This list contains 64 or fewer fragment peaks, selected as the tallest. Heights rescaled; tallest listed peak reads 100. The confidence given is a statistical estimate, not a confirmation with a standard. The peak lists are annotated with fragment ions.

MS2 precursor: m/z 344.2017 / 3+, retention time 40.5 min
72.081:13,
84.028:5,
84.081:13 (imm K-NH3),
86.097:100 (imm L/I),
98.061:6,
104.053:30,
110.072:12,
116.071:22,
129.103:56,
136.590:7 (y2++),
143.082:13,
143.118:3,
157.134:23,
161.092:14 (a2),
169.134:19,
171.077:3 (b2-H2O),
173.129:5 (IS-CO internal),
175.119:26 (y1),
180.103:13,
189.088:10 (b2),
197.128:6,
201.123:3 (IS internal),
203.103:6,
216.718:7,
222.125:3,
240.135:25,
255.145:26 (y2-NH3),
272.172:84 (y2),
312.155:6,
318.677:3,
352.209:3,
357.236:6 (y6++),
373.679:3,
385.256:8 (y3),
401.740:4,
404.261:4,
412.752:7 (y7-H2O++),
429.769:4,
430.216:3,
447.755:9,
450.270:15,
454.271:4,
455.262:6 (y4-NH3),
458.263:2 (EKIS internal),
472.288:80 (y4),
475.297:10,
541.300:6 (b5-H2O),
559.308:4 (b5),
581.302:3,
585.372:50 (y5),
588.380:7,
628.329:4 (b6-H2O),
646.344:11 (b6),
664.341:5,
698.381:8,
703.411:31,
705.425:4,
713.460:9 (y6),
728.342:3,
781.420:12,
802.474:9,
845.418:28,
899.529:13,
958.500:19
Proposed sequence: STEKISIPR
Confidence: 0.99
Runners-up: none
Modified residues: none
Formula: C44H79N13O15
Error: +1.4 ppm
Share of listed intensity explained: 51%
Protein match: F-actin-uncapping protein LRRC16A (CARMIL1, Q5VZK9)
Residues: 807-815
Organism: Homo sapiens
Observed mass: 1029.583 Da
Probable co-eluting peptide: MPVDIAKTR (3+, m/z 344.20): y3 404.261, y4 475.297, y5 588.380, y6 703.411, y7 802.474, y8 899.529

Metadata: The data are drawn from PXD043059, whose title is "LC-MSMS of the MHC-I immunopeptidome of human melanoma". Origin (species): Homo sapiens. Recorded for this sample: extract: MHC class I immunoprecipitated peptides. Enzyme field: none; sample not digested. Instrument = orbitrap.